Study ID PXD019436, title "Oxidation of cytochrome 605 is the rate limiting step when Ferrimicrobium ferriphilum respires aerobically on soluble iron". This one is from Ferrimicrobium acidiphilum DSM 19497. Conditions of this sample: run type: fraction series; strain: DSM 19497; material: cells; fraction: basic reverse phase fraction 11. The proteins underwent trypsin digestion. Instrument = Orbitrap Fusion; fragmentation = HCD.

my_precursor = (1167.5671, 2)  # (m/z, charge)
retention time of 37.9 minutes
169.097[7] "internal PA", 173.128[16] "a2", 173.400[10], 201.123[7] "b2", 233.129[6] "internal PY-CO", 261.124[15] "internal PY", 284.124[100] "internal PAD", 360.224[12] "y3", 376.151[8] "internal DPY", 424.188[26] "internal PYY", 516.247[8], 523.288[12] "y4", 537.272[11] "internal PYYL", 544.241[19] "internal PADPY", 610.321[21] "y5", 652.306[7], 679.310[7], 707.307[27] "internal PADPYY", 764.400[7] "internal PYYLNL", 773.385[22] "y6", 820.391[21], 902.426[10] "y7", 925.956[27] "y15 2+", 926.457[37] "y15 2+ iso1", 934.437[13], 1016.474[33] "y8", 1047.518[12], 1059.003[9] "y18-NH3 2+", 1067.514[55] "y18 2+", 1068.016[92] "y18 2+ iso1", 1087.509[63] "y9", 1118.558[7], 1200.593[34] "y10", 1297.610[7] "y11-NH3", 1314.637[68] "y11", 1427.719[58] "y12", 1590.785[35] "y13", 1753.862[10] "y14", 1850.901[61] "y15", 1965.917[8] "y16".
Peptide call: TVPADPYYLNLANEYSYNVK, very high
Modified residues: none
Chemical formula: C108H156N24O34
Mass error: -0.8 ppm
Intensity explained: 92%
Taxon: Ferrimicrobium acidiphilum
Neutral mass: 2333.120 Da
Specificity: one end was not made by the enzyme